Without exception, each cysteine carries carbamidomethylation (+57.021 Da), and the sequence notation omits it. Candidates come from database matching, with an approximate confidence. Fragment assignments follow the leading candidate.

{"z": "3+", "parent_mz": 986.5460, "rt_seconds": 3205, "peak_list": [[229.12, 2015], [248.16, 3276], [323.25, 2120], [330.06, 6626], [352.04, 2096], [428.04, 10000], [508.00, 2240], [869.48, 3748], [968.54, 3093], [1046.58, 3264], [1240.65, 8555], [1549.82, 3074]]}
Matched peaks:
* 248.16 = y2+ +TK
* 1046.58 = y10+
* 1240.65 = y12+ +GH
* 1549.82 = y15+ +TAH
* 869.48 = b8+
* 968.54 = b9+ +V
* 323.25 = b3-H2O+
* 229.12 = internal VE
Proposed peptides:
#1 KLVEANVDVIVIDTAHGHSQGVLNTVTK (60%)
Measured neutral mass: 2956.616 Da

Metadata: Sample source (organism): Bacillus subtilis. The sample: extract: phosphopeptide enrichment. Proteins were subjected to digestion with trypsin. The spectra were recorded on TripleTOF 5600.